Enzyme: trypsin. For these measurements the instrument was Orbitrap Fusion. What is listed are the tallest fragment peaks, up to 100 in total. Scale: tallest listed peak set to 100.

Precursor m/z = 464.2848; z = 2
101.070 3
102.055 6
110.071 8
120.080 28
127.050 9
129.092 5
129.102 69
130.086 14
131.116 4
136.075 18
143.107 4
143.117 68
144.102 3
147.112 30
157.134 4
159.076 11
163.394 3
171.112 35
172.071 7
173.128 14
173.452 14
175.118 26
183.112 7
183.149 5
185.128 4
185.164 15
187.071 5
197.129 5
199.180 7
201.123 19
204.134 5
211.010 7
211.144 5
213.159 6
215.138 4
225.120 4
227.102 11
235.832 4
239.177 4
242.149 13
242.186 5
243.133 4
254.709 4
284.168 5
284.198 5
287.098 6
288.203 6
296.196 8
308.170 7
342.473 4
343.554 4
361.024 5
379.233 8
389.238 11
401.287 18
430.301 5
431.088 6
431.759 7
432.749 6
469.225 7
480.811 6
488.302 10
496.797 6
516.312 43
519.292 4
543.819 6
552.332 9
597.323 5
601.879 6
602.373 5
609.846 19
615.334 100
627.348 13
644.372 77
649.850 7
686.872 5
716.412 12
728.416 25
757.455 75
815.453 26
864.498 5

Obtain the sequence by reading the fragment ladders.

Precursor: m/z 464.2848; charge: 2+; neutral mass: 926.555 Da.

y-ion ladder, read starting at the C-terminus, from H2O plus a proton (19.018):
y1 175.118: +156.100 = R
y2 288.203: +113.085 = L/I
y3 401.287: +113.084 = L/I
y4 516.312: +115.025 = D
y5 644.372: +128.060 = Q
y6 757.455: +113.083 = L/I
Remaining mass between the last y ion and MH+: 170.11 = possibly A + V, or G + L/I (order not shown)

For the b series, read from the N-terminus and start from a proton (1.007):
b2 171.112: +170.105 = possibly A + V, or G + L/I (order not shown)
b3 284.198: +113.086 = L/I

From these steps alone: <gap 170.105>LQDLLR. Leu and Ile weigh the same, so both are written L.

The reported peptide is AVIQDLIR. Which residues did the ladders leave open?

170.105 Da is AV, whose residues add up to 170.106.
The peptide's calculated mass is 926.555 Da.

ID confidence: 99%
Marked peaks: {"101.07": "imm Q", "143.12": "a2", "171.11": "b2", "175.12": "y1", "284.20": "b3", "288.20": "y2", "379.23": "y6++", "401.29": "y3", "516.31": "y4", "627.35": "y5-NH3", "644.37": "y5", "757.46": "y6"}